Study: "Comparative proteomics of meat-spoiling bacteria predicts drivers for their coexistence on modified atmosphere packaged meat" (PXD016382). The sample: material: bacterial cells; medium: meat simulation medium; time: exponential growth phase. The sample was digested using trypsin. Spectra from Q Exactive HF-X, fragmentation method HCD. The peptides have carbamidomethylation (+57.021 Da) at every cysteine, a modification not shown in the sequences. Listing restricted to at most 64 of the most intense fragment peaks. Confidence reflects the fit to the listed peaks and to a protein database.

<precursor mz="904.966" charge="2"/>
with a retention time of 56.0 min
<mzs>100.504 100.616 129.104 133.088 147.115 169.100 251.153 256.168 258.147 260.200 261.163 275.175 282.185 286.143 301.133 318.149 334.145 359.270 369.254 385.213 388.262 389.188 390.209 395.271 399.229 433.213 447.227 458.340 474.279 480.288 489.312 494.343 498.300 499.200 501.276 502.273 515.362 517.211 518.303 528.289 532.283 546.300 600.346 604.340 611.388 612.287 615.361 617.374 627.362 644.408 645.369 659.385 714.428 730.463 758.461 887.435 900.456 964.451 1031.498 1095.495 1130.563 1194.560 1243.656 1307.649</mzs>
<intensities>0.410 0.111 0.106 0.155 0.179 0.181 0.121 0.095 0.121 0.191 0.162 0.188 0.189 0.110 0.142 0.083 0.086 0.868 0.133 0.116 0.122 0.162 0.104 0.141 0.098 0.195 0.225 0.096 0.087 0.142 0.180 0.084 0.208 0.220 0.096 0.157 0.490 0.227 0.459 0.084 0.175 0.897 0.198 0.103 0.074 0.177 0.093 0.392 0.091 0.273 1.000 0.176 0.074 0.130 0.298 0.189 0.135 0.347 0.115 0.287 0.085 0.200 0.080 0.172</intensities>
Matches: {"GYPAILVMPDTM(+15.99)SIER": 0.85}
Calculated monoisotopic mass: 1807.8848 Da; Backbone bonds with an ion: 6 of 15; Protein: Cysteine synthase (cysK, A0AAW8R609); Position in protein: 88-103; Organism: Carnobacterium divergens
Peak identities:
* 318.149 = b3
* 389.188 = b4
* 474.279 = a5
* 502.273 = b5
* 615.361 = b6
* 714.428 = b7
* 900.456 = y8-CH4SO
* 964.451 = y8
* 1031.498 = y9-CH4SO
* 1095.495 = y9
* 1130.563 = y10-CH4SO
* 1194.560 = y10
* 1243.656 = y11-CH4SO
* 1307.649 = y11